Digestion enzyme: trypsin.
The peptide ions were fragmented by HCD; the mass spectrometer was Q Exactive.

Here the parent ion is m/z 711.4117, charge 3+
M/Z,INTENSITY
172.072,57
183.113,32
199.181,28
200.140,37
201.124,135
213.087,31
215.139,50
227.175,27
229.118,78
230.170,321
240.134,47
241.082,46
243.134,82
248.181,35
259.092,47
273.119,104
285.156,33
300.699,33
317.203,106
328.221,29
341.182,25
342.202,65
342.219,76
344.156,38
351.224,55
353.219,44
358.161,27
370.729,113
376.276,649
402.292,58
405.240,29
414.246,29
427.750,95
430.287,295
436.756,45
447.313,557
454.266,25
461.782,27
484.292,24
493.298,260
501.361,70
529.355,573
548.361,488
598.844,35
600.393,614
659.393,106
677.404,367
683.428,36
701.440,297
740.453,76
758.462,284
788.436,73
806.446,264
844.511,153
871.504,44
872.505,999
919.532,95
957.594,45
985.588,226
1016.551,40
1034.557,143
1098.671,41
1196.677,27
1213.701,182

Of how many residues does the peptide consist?
A total of 16 residues.

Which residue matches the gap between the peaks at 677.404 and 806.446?
Observed 129.042, residue mass 129.043, matched to glutamate (E).

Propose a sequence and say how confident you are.
(tmt)-SLVATGNLLDLEETAK(tmt)
ID confidence: 0.99
Alternative assignments: none close

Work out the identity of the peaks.
172.072 internal-GN | 199.181 internal-LL-CO | 201.124 internal-LD-CO | 215.139 internal-LE-CO | 227.175 internal-LL | 229.118 internal-LD | 230.170 whole tag | 241.082 internal-EE-H2O | 243.134 internal-LE | 259.092 internal-EE | 273.119 internal-TGN | 285.156 internal-GNL | 317.203 b1 | 342.202 internal-LLD | 344.156 internal-ATGN | 358.161 internal-DLE | 376.276 y1 | 402.292 a2 | 430.287 b2 | 447.313 y2 | 501.361 a3 | 529.355 b3 | 548.361 y3 | 600.393 b4 | 659.393 y4-H2O | 677.404 y4 | 683.428 b5-H2O | 701.440 b5 | 740.453 b6-H2O | 758.462 b6 | 788.436 y5-H2O | 806.446 y5 | 844.511 a7 | 872.505 b7 | 919.532 y6 | 957.594 a8 | 985.588 b8 | 1016.551 y7-H2O | 1034.557 y7 | 1098.671 b9 | 1196.677 b10-NH3 | 1213.701 b10

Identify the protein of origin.
Low density lipoprotein receptor adapter protein 1 (LDLRAP1, Q5SW96), residues 205 to 220.

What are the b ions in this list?
b1, b2, b3, b4, b5, b6, b7, b8, b9 and b10.